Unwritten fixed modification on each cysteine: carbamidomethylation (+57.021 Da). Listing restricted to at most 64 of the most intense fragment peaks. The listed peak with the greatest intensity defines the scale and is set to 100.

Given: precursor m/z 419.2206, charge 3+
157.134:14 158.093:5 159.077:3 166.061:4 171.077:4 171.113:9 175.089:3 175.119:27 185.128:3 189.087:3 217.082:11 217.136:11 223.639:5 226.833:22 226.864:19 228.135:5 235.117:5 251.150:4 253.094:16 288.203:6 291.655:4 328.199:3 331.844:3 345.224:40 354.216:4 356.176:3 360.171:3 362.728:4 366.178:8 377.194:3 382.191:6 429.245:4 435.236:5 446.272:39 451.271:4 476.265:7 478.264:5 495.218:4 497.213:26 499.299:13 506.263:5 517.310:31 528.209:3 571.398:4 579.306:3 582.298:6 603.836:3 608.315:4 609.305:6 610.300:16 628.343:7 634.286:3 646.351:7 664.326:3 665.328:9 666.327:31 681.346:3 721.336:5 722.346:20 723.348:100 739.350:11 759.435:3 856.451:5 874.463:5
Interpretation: MIHDLEATGIR (99%)
Modified residues: none | Molecular formula: C53H90N16O17S | Calculated mass: 1254.6391 Da | Error: +0.7 ppm | Intensity explained: 49% | Backbone bonds with an ion: 9 of 10 | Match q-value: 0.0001 | Taxon: Escherichia coli | Observed mass: 1254.640 Da
Fragment annotation: 345.224 = y3; 446.272 = y4; 517.310 = y5; 175.119 = y1; 497.213 = b4; 253.094 = HD internal; 610.300 = b5; 499.299 = y5-H2O; 217.136 = a2; 739.350 = b6; 171.113 = GI internal; 366.178 = IHD internal; 628.343 = y6-H2O; 646.351 = y6; 382.191 = b3; 288.203 = y2; 223.639 = y4^2+; 721.336 = b6-H2O; 506.263 = y9^2+; 856.451 = y8-H2O; 874.463 = y8; 158.093 = y1-NH3; 251.150 = IH internal; 495.218 = HDLE internal; 429.245 = y4-NH3; 159.077 = TG internal; 328.199 = y3-NH3; 759.435 = y7

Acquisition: The specimen is from Escherichia coli. Recorded for this sample: material: cells. enzyme=trypsin. Acquired with HCD fragmentation.